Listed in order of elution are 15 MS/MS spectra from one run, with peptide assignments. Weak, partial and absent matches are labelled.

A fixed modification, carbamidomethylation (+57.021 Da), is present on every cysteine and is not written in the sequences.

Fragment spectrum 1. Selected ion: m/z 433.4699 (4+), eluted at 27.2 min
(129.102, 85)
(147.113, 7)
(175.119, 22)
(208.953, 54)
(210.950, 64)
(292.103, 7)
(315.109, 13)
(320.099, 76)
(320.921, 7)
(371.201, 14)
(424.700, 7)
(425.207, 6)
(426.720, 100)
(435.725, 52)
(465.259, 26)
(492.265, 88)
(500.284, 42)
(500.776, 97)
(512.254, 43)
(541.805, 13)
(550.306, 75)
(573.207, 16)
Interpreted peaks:
147.113 y1+
512.254 y5+
371.201 y7++
435.725 y8++
492.265 y9++
541.805 y10++
129.102 y1-H2O+
426.720 y8-H2O++
Proposed peptides:
1. NPHNGEVIETKGGNHK | highly likely

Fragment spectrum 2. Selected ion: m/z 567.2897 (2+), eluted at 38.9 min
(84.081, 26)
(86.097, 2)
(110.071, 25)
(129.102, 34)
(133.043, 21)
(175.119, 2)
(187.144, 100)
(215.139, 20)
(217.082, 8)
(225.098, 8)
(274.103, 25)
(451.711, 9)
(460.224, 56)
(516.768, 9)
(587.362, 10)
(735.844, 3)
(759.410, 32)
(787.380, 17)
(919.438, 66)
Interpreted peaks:
175.119 y1+
587.362 y5+
759.410 y7+
919.438 y8+
460.224 y8++
516.768 y9++
215.139 b2+
451.711 y8-NH3++
187.144 a2+
84.081 imm. K-NH3
86.097 imm. L/I
133.043 imm. C(cam)
Proposed peptides:
1. TLCGDNGKLR | almost certain

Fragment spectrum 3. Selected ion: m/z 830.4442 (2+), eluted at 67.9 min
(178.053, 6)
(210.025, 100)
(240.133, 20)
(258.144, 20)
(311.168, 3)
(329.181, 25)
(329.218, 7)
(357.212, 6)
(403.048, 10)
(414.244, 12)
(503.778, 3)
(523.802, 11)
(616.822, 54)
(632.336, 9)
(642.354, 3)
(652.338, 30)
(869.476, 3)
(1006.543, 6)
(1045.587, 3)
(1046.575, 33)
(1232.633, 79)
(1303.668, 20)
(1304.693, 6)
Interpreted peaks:
414.244 y4+
642.354 y6+
869.476 y8+
1006.543 y9+
503.778 y9++
1232.633 y11+
616.822 y11++
1303.668 y12+
652.338 y12++
258.144 b3+
357.212 b4+
240.133 b3-H2O+
329.218 a4+
329.181 internal SAVA
Proposed peptides:
1. VSAVAPEHQVVEAPAR | highly likely

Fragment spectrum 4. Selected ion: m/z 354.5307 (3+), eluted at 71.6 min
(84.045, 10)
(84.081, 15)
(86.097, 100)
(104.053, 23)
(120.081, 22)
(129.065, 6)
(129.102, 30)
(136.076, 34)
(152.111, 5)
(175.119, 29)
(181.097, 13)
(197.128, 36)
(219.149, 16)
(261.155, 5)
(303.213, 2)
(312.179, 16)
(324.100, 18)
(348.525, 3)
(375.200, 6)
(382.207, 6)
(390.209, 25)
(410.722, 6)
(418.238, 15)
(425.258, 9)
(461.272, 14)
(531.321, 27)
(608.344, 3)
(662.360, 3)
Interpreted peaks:
303.213 y2+
152.111 y2++
418.238 y3+
531.321 y4+
662.360 y5+
375.200 y6++
410.722 y7++
129.102 y1-H2O+
382.207 b4-H2O+
348.525 prec-H2O+++
84.045 imm. Q-NH3
84.081 imm. K-NH3
86.097 imm. L/I
104.053 imm. M
Proposed peptides:
1. QIASMLDRK | almost certain

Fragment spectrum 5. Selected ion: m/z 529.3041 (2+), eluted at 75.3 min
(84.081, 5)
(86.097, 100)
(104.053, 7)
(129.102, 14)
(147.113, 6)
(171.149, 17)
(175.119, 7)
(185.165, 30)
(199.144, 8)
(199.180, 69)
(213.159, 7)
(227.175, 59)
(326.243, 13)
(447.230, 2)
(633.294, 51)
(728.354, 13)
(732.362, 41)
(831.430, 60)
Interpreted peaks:
175.119 y1+
447.230 y4+
633.294 y6+
732.362 y7+
831.430 y8+
227.175 b2+
326.243 b3+
199.180 a2+
171.149 internal VV-CO
185.165 internal IV-CO
199.144 internal VV
213.159 internal IV
86.097 imm. L/I
Proposed peptides:
1. LIVVGEQGSR | almost certain

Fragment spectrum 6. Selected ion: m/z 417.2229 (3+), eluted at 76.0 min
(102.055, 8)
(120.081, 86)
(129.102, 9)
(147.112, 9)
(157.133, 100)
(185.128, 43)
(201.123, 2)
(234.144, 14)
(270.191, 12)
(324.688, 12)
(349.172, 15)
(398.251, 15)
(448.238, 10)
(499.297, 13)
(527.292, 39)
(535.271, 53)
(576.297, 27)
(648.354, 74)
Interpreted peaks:
147.112 y1+
234.144 y2+
576.297 y6+
270.191 b2+
398.251 b3+
527.292 b4+
129.102 y1-H2O+
499.297 a4+
102.055 imm. E
120.081 imm. F
Proposed peptides:
1. RLQEFGGDISK | almost certain

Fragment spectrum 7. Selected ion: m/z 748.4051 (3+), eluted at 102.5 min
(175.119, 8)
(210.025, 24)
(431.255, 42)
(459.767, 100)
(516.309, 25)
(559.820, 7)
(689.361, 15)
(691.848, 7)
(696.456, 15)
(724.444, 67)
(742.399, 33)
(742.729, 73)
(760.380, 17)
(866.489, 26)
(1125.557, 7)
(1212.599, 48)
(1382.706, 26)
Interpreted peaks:
175.119 y1+
866.489 y7+
1125.557 y10+
1212.599 y11+
1382.706 y13+
691.848 y13++
760.380 y14++
724.444 b8+
431.255 b9++
459.767 b10++
516.309 b11++
559.820 b12++
689.361 b15++
742.399 prec-H2O+++
742.729 prec-NH3+++
Proposed peptides:
1. RAGAIVGVHGLSSGDHQIALER | highly likely

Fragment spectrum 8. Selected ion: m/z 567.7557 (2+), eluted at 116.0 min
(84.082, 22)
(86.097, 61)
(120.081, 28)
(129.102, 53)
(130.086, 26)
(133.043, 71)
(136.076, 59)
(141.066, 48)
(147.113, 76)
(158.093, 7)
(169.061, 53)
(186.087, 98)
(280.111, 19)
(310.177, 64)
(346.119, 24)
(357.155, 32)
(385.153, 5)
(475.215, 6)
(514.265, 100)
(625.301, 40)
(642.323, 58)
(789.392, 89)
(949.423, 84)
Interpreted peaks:
147.113 y1+
310.177 y2+
514.265 y4+
642.323 y5+
789.392 y6+
949.423 y7+
475.215 y7++
186.087 b2+
346.119 b3+
129.102 y1-H2O+
130.086 y1-NH3+
625.301 y5-NH3+
169.061 b2-NH3+
158.093 a2+
84.082 imm. K-NH3
120.081 imm. F
133.043 imm. C(cam)
136.076 imm. Y
Proposed peptides:
1. ANCFQGFYK | almost certain

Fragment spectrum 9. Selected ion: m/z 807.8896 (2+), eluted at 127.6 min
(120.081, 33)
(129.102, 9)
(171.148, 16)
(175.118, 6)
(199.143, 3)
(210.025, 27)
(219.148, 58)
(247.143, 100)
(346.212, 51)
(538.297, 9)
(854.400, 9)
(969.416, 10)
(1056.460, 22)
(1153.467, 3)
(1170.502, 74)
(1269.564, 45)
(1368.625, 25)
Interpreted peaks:
175.118 y1+
538.297 y4+
854.400 y7+
969.416 y8+
1056.460 y9+
1170.502 y10+
1269.564 y11+
1368.625 y12+
247.143 b2+
346.212 b3+
1153.467 y10-NH3+
219.148 a2+
171.148 internal VV-CO
199.143 internal VV
120.081 imm. F
Proposed peptides:
1. FVVVNSDNSDSYLR | almost certain

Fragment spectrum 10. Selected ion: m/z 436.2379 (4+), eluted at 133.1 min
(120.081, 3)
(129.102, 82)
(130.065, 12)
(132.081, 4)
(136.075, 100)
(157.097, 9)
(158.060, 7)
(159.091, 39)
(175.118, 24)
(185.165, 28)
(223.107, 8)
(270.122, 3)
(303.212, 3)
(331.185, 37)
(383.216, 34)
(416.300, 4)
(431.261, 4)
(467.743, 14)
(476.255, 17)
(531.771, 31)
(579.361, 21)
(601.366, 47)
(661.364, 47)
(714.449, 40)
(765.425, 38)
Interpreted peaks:
175.118 y1+
303.212 y2+
416.300 y3+
579.361 y4+
765.425 y6+
383.216 y6++
476.255 y7++
467.743 y7-NH3++
531.771 y8-H2O++
136.075 imm. Y
159.091 imm. W
Proposed peptides:
1. AKIVSYEWGEYIKR | more likely than not
2. AKIVSYEWGEYLKR | less likely
The I/L forms fit the peaks equally well.

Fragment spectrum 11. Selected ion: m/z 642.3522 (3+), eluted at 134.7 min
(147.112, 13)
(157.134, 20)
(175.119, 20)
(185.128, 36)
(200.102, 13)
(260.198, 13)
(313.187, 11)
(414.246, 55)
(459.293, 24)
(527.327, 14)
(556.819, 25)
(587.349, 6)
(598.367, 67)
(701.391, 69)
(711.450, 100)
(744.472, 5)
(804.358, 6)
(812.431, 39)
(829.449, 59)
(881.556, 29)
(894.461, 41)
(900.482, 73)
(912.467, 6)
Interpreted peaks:
147.112 y1+
260.198 y2+
459.293 y4+
587.349 y5+
701.391 y6+
829.449 y7+
900.482 y8+
185.128 b2+
912.467 b9+
812.431 y7-NH3+
894.461 b9-H2O+
157.134 a2+
200.102 internal QA
313.187 internal ALQ
Proposed peptides:
1. IALQQAEGTLAQNQAQLK | almost certain

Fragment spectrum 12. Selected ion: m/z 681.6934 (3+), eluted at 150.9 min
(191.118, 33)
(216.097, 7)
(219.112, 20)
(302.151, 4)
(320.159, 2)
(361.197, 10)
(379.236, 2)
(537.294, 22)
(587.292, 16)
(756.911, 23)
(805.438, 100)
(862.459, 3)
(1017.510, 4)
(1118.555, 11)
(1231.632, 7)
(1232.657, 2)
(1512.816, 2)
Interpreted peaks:
361.197 y2+
587.292 y4+
1017.510 y8+
1118.555 y9+
1231.632 y10+
1512.816 y13+
756.911 y13++
805.438 y14++
862.459 y15++
219.112 b2+
320.159 b3+
302.151 b3-H2O+
191.118 a2+
216.097 internal TN
379.236 internal PPAI
Proposed peptides:
1. AFTNPPAILTSTNKPEWR | almost certain

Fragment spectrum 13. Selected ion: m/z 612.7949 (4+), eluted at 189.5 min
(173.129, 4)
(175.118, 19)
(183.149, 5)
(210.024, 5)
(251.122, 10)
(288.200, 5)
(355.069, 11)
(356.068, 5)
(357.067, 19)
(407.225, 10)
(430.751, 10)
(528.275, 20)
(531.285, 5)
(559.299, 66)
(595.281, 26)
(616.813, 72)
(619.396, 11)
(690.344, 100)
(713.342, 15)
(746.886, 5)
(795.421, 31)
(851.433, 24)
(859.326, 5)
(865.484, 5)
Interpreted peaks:
175.118 y1+
288.200 y2+
430.751 y7++
559.299 y10++
616.813 y11++
690.344 y12++
746.886 y13++
795.421 y14++
851.433 y15-NH3++
Proposed peptides:
1. DNQEDKEPLFDAADTLRDSLR | highly likely

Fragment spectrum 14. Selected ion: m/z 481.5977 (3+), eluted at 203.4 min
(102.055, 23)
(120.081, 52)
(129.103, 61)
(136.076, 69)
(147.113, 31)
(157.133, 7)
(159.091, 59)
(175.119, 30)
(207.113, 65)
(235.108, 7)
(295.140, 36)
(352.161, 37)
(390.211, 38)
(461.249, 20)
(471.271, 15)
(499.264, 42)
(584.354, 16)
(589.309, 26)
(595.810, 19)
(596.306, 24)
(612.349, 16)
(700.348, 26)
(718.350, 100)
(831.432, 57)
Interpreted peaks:
147.113 y1+
390.211 y3+
461.249 y4+
589.309 y5+
718.350 y6+
831.432 y7+
499.264 b5+
612.349 b6+
129.103 y1-H2O+
157.133 a2+
471.271 a5+
584.354 a6+
102.055 imm. E
159.091 imm. W
Proposed peptides:
1. LAAGWLIEQAGWK | almost certain

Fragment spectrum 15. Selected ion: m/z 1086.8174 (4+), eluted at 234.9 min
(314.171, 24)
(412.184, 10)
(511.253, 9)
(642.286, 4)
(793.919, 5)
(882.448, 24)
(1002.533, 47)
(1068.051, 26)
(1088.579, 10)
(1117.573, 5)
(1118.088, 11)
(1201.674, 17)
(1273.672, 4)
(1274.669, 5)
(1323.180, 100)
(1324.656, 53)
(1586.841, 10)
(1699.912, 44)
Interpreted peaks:
1002.533 y19++
1068.051 y20++
1117.573 y21++
1274.669 y24++
1323.180 y25++
882.448 y25+++
314.171 b3+
1088.579 b9+
1201.674 b10+
1586.841 b13+
793.919 b13++
1699.912 b14+
412.184 internal PNAE
511.253 internal PNAEV
Proposed peptides:
1. AELIPHLQWLQEQLPNAEVMPISAQQGHNLDALEAQIAK | about even

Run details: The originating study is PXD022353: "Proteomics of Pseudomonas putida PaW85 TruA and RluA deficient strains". Taxonomy: Pseudomonas putida KT2440. Experimental condition: strain: PaW85 (KT2440 isogenic); material: whole cells; genotype: truA deletion; medium: M9 glucose + casamino acids; time: mid-log phase. The peptides come from proteins digested with trypsin. Acquisition was done on LTQ Orbitrap XL.